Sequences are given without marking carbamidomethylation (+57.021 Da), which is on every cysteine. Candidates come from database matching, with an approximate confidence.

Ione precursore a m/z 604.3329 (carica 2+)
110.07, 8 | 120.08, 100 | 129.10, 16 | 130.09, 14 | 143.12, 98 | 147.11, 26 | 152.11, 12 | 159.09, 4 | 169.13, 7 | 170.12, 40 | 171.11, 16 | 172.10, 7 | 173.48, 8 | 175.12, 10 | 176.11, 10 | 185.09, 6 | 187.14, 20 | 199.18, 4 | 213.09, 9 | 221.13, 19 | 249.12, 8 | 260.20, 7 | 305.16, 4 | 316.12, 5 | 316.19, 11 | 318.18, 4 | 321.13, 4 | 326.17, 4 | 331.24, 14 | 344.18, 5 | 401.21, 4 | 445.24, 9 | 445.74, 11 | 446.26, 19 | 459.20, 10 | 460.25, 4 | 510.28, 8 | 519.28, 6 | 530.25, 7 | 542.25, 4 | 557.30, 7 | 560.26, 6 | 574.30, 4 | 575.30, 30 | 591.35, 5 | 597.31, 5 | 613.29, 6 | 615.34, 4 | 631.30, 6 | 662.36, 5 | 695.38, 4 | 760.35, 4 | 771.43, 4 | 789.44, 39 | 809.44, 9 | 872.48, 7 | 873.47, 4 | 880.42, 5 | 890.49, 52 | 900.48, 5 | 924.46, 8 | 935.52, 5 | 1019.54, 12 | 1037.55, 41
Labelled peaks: 120.08 imm(F) | 143.12 a2 | 890.49 y7 | 1037.55 y8 | 789.44 y6 | 575.30 y5 | 147.11 y1 | 446.26 y4 | 221.13 int FT-CO | 171.11 b2 | 129.10 y1-H2O | 331.24 y3 | 130.09 y1-NH3 | 1019.54 y8-H2O | 316.19 int TK(hib) | 445.74 y7^2 | 510.28 y8-H2O^2 | 249.12 int FT | 260.20 y2 | 872.48 y7-H2O | 557.30 y5-H2O | 530.25 int K(hib)EDA | 560.26 int TK(hib)ED | 519.28 y8^2 | 316.12 int EDA | 344.18 int K(hib)E | 873.47 y7-NH3 | 326.17 int K(hib)E-H2O | 401.21 b4-H2O | 771.43 y6-H2O | 318.18 b3
Suggested sequence: GIFTK(hib)EDALK
Estimated confidence: fairly confident, 90%
Alternative assignments: n/a
PTMs: hydroxyisobutyrylation on K5; Chemical formula: C55H90N12O18; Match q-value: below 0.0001; Protein match: Pyruvate dehydrogenase protein X component, mitochondrial (Pdhx, Q8BKZ9); Protein positions: 209-218; Taxon: Mus musculus; Stretches of unproven order: G1-I2

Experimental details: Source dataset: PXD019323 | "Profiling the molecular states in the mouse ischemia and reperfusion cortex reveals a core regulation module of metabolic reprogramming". The sample material stems from Mus musculus. The peptides come from proteins digested with trypsin. Fragmentation by HCD; spectra measured on Q Exactive Plus.